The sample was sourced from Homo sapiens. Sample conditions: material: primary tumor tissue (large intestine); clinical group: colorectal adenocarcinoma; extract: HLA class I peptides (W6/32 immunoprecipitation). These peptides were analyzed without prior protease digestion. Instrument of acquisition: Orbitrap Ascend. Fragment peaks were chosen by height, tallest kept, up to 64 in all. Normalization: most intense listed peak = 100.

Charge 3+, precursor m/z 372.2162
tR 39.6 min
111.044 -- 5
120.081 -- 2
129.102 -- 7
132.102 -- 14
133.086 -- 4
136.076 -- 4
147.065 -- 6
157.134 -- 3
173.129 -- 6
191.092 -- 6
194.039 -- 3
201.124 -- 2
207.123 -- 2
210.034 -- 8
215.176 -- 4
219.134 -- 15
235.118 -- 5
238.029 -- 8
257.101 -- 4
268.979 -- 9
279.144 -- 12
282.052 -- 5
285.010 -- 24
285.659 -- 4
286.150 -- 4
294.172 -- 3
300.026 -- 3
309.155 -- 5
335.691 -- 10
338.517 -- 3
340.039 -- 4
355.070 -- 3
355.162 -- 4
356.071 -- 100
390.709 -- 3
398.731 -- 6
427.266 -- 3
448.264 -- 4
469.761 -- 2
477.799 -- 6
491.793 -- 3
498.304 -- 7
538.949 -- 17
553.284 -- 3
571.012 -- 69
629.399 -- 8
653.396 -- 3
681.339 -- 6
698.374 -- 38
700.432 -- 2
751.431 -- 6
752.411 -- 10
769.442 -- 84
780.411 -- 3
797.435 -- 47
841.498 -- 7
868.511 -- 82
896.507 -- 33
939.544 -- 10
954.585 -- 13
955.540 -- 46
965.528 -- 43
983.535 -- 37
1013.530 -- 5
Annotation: 769.44 is a6, 868.51 is a7, 797.44 is b6, 955.54 is a8, 965.53 is b8-H2O, 698.37 is b5, 983.54 is b8, 896.51 is b7, 219.13 is y2, 132.10 is y1, 681.34 is b5-NH3, 286.15 is b2, 285.66 is b4 2+, 390.71 is b6-NH3 2+, 780.41 is b6-NH3, 553.28 is b4-NH3, 201.12 is y2-H2O
Call: RERQQVVSL (prob. 99%)
PTMs: none; Calculated mass: 1113.6255 Da; Mass error: +1.2 ppm; Bonds covered: 6 of 8; From protein: Ubiquitin carboxyl-terminal hydrolase 20 (USP20, Q9Y2K6); Species: Homo sapiens; Precursor neutral mass: 1113.627 Da; Stretches of unproven order: R1-E2, R3-Q4